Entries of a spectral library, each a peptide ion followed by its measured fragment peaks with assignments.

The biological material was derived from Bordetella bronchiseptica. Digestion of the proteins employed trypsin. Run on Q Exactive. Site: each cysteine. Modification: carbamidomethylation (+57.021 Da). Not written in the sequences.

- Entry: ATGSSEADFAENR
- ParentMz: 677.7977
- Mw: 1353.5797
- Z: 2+
• 100.076 44%
• 102.056 21% <imm E>
• 110.072 31%
• 120.081 35% <imm F>
• 127.087 17%
• 129.102 70%
• 130.087 17%
• 136.076 18%
• 145.061 17% <int GS>
• 145.097 63% <a2>
• 147.113 36%
• 155.081 46% <b2-18>
• 157.133 34%
• 159.077 26% <int TG>
• 173.092 68% <b2>
• 175.119 64% <y1>
• 185.129 38%
• 199.072 16% <int SE-18>
• 201.086 22% <int EA>
• 212.104 46% <b3-18>
• 214.083 24%
• 217.082 19% <int SE>
• 289.162 46% <y2>
• 294.182 31%
• 314.171 45%
• 325.115 16%
• 365.218 21%
• 385.208 30%
• 418.204 19% <y3>
• 489.243 40% <y4>
• 494.260 15%
• 614.341 44%
• 636.310 94% <y5>
• 751.338 79% <y6>
• 822.377 100% <y7>
• 823.368 39%
• 951.416 43% <y8>
• 1038.448 49% <y9>
• 1125.471 17% <y10>
• 1182.508 60% <y11>
Conf.: 0.99

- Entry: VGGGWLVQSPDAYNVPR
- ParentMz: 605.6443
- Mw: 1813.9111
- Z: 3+
• 101.072 38% <imm Q>
• 104.397 30%
• 120.081 54%
• 129.102 27% <a2>
• 130.065 61%
• 136.076 64% <imm Y>
• 157.097 24% <b2>
• 159.092 67% <imm W>
• 170.060 30%
• 171.077 19%
• 175.119 56% <y1>
• 185.092 26% <int SP>
• 187.087 18%
• 198.087 18%
• 213.087 27% <int PD>
• 228.134 18% <int VQ>
• 255.145 37% <y2-17>
• 272.172 68% <y2>
• 284.125 27% <int PDA>
• 300.120 18% <int SPD>
• 301.130 18% <int GGW>
• 330.156 23%
• 358.152 27% <int GGGW>
• 375.197 16%
• 412.199 16%
• 443.241 16%
• 457.219 19% <b5>
• 468.260 17% <y4-17>
• 471.237 27%
• 485.287 49% <y4>
• 503.255 24%
• 542.308 29% <a6>
• 570.305 50% <b6>
• 648.348 34% <y5>
• 719.385 73% <y6>
• 776.365 24%
• 834.407 58% <y7>
• 931.464 100% <y8>
• 964.480 21% <b10-17>
• 1018.500 31% <y9>
Conf.: 0.99

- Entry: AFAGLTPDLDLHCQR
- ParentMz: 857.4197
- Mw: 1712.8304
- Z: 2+
• 110.072 25% <imm H>
• 112.087 10% <imm R-17>
• 120.081 70% <imm F>
• 129.102 30%
• 130.086 10%
• 136.075 32%
• 143.118 10% <int GL-28>
• 147.113 11%
• 155.081 33%
• 171.113 17% <int GL>
• 175.119 39% <y1>
• 191.117 33% <a2>
• 197.128 11% <int LT-18>
• 215.139 13% <int LT>
• 219.113 26% <b2>
• 226.155 10%
• 242.113 12%
• 242.150 11% <int AGL>
• 254.150 21%
• 258.144 10%
• 276.133 10% <int FAG>
• 313.187 13%
• 347.171 20% <b4>
• 432.260 17%
• 436.256 10%
• 463.207 10% <y3>
• 471.244 15%
• 577.272 10% <y9^2+>
• 600.266 12% <y4>
• 627.794 10% <y10^2+>
• 658.354 23% <b7>
• 713.349 25% <y5>
• 773.381 18% <b8>
• 888.403 15%
• 941.467 24% <y7>
• 1001.492 23% <b10>
• 1100.556 10%
• 1153.539 100% <y9>
• 1201.599 28%
• 1254.584 23% <y10>
Conf.: 0.99

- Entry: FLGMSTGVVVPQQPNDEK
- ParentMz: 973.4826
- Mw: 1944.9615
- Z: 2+
• 104.053 5% <imm M>
• 104.365 9%
• 104.372 6%
• 110.071 11%
• 120.081 32% <imm F>
• 129.102 13% <y1-18>
• 130.086 5% <y1-17>
• 136.076 17%
• 143.118 8%
• 147.112 10% <y1>
• 175.119 11%
• 201.123 5%
• 223.108 22%
• 226.118 12% <int PQ>
• 229.119 5%
• 233.165 23% <a2>
• 246.181 7%
• 251.102 9%
• 258.145 7% <y2-18>
• 261.159 21% <b2>
• 276.155 7% <y2>
• 308.123 15%
• 318.180 37% <b3>
• 327.129 5% <int PND>
• 354.179 15% <int PQQ>
• 373.223 8%
• 444.242 5%
• 456.172 6% <int PNDE>
• 602.277 81% <y5>
• 680.299 11% <int PQQPND>
• 712.328 7% <y6-18>
• 713.310 11% <y6-17>
• 730.336 9% <y6>
• 938.425 5% <y8-17>
• 955.446 100% <y8>
• 1054.514 22% <y9>
• 1100.522 11%
• 1153.583 10% <y10>
• 1309.679 8% <y12>
• 1410.727 5% <y13>
Conf.: 0.90